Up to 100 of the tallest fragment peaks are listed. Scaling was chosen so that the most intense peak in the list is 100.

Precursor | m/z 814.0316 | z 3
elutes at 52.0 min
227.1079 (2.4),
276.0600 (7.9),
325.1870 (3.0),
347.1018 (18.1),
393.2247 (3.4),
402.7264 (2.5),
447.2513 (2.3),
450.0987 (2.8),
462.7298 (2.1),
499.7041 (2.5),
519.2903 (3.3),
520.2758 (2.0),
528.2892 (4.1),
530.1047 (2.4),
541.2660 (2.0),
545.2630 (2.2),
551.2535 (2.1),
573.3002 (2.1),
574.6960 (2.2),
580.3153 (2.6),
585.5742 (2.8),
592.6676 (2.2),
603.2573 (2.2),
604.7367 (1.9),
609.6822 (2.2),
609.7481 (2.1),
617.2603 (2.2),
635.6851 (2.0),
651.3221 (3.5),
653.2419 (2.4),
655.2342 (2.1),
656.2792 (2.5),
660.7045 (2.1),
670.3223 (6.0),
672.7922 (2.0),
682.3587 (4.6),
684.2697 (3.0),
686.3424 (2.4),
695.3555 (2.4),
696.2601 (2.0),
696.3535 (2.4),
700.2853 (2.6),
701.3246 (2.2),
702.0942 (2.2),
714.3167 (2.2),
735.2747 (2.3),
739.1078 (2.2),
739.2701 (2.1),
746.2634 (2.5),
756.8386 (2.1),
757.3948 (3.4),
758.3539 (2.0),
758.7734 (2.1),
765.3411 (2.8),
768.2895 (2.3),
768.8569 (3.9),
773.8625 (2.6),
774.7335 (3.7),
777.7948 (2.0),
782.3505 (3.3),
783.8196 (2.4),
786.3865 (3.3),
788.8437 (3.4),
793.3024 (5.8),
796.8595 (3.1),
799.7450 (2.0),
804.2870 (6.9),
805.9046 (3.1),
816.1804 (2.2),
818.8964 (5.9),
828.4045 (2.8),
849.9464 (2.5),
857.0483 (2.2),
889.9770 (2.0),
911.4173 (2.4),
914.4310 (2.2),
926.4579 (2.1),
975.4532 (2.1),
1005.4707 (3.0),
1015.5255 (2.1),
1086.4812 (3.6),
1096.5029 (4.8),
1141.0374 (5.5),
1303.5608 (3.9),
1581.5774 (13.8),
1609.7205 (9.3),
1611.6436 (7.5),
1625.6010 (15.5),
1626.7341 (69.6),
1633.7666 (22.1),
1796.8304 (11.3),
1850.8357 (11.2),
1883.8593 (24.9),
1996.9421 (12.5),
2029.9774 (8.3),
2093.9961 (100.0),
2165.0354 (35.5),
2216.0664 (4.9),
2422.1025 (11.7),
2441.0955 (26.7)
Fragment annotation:
* 519.2903 = y4
* 682.3587 = y5 +Y
* 768.8569 = y12^2
* 1633.7666 = y13 +P
* 1796.8304 = y14 +Y
* 1883.8593 = y15 +S
* 1996.9421 = y16 +L
* 2093.9961 = y17 +P
* 2165.0354 = y18 +A
* 276.0600 = b2 +C(cam)D
* 347.1018 = b3 +A
* 756.8386 = b13^2
* 2216.0664 = y19-64
Best candidate: C(cam)DAPLSYPHTQIEDMYM(ox)KPK
Match probability: 98%
Alternative assignments: none
Mods: carbamidomethylation on C1 and oxidation on M17
Molecular formula: C106H162N26O34S3
Error: -7.3 ppm
Intensity explained: 39%
Bonds covered: 10 of 19
Residues whose order the peaks leave open: C1-D2, H9-E13, D14-M15, M17-K20

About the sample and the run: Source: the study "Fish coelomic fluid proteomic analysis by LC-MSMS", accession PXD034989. Proteins were cut into peptides with trypsin. What were the spectra measured on? timsTOF Pro.